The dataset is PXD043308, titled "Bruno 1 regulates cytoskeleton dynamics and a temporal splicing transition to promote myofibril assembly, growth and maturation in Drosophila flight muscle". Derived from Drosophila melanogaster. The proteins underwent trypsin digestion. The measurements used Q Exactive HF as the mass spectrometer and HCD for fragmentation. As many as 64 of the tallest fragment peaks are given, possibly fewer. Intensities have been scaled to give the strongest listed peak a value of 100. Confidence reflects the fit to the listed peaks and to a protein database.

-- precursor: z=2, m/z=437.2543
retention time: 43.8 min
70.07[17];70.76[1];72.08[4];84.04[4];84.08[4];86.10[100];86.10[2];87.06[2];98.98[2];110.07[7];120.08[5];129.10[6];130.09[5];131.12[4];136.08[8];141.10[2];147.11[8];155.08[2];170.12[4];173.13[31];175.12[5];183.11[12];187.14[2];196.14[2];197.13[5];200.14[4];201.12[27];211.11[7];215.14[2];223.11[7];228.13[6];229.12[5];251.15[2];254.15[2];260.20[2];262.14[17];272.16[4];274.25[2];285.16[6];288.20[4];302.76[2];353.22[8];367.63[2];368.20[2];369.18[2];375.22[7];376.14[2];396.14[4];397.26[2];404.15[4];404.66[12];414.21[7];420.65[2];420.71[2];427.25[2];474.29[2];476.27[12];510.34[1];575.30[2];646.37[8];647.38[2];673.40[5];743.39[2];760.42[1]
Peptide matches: {"LNGLTLDK": "99%"}
Mods: none
Formula: C38H68N10O13
Intensity explained: 54%
Protein match: LD37516p (Dmel\CG11771, Q9VC06)
Position in protein: 181-188
Neutral mass: 872.494 Da
Order not fixed by the main ion series: none
Matched peaks: 84.08 = immonium K-17; 86.10 = immonium L/I; 87.06 = immonium N; 129.10 = y1-18; 130.09 = y1-17; 147.11 = y1; 187.14 = int LT-28; 197.13 = int LT-18; 200.14 = a2; 201.12 = int LD-28; 211.11 = b2-17; 215.14 = int LT; 228.13 = b2; 229.12 = int LD; 254.15 = int GLT-18; 262.14 = y2; 272.16 = int GLT; 285.16 = b3; 375.22 = y3; 476.27 = y4; 743.39 = y7-17; 760.42 = y7